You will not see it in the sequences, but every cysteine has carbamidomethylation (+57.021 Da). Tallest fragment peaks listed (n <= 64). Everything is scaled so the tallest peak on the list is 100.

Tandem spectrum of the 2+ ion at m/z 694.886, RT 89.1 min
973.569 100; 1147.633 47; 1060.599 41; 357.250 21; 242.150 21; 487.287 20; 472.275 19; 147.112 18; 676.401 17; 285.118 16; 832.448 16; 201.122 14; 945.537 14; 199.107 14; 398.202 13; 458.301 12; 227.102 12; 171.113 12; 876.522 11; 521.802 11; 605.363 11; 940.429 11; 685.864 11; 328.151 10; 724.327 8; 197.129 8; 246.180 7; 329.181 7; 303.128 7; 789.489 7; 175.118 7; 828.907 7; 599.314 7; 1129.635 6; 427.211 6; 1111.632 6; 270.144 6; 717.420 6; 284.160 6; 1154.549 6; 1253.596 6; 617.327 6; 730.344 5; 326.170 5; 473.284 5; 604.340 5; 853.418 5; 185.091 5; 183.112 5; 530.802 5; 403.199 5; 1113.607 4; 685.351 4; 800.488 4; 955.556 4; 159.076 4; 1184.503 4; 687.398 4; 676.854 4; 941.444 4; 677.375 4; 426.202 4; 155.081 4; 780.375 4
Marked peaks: y1 147.112 | y3 357.250 | y4 458.301 | y5 605.363 | y6 676.401 | y7 789.489 | y8 876.522 | y9 973.569 | y9²⁺ 487.287 | y10 1060.599 | y10²⁺ 530.802 | y11 1147.633 | b3 242.150 | b4 329.181 | y9-H2O 955.556 | y10-H2O²⁺ 521.802 | y11-H2O 1129.635 | b5-H2O 398.202 | int(TP-CO) 171.113 | int(LS-H2O) 183.112 | int(SP) 185.091 | int(TP) 199.107 | int(LS) 201.122 | int(PSLAFT) 617.327
Assignment: GALSSPSLAFTPIK, probability 0.90
Modified residues: none | Elemental formula: C64H105N15O19 | Theoretical neutral mass: 1387.7711 Da | Bonds covered: 10 of 13 | Measured neutral mass: 1387.757 Da

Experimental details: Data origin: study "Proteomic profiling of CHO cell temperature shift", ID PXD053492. The specimen is from Cricetulus griseus. Sample details: strain: CHO-K1 (monoclonal antibody producing); material: cells; medium: SFM-II; treatment: temperature shift to 31 °C. The sample was digested using trypsin. MS/MS on Orbitrap Eclipse, fragmentation by HCD.